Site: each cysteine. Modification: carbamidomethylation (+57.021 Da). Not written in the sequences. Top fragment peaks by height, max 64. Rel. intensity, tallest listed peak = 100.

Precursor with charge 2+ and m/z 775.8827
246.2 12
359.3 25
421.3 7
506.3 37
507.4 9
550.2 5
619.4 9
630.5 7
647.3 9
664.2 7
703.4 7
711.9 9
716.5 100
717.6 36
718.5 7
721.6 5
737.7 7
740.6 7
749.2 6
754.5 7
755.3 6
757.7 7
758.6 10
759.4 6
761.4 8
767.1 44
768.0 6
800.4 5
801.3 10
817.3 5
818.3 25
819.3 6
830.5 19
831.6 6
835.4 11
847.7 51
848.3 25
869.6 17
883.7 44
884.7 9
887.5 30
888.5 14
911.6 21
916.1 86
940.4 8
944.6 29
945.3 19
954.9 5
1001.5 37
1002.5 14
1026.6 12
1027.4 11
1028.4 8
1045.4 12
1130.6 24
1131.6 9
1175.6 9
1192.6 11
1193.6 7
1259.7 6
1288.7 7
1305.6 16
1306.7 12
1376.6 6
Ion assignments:
* 246.2 = y2
* 359.3 = y3
* 506.3 = y4
* 619.4 = y5
* 716.5 = y6
* 830.5 = y7
* 887.5 = y8
* 1001.5 = y9
* 1130.6 = y10
* 1259.7 = y11
* 630.5 = y11++
* 711.9 = y12++
* 740.6 = y13++
* 421.3 = b4
* 550.2 = b5
* 664.2 = b6
* 835.4 = b8
* 1045.4 = b10
* 1192.6 = b11
* 1305.6 = b12
* 1376.6 = b13
* 647.3 = b6-NH3
* 817.3 = b8-H2O
* 818.3 = b8-NH3
* 1175.6 = b11-NH3
* 1288.7 = b12-NH3
* 767.1 = precursor-H2O++
* 507.4 = y4 13C
* 717.6 = y6 13C
* 819.3 = b8-NH3 13C
* 831.6 = y7 13C
* 888.5 = y8 13C
* 1002.5 = y9 13C
* 1131.6 = y10 13C
* 1193.6 = b11 13C
* 1306.7 = b12 13C
Top candidate: AGYEENGNPLFIAR
Probability: 0.99
Modified residues: none | Error: -1.1 ppm | Matched intensity: 58% | Bond coverage: 13 of 13 | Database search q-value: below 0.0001 | Organism: Magallana gigas | Observed mass: 1549.751 Da

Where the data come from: The specimen is from Magallana gigas. Conditions of this sample: material: gill mitochondria; extract: phosphoprotein-enriched mitochondrial proteins. The peptides result from digestion with trypsin. Fragment masses are of low resolution, good to about 0.5 m/z.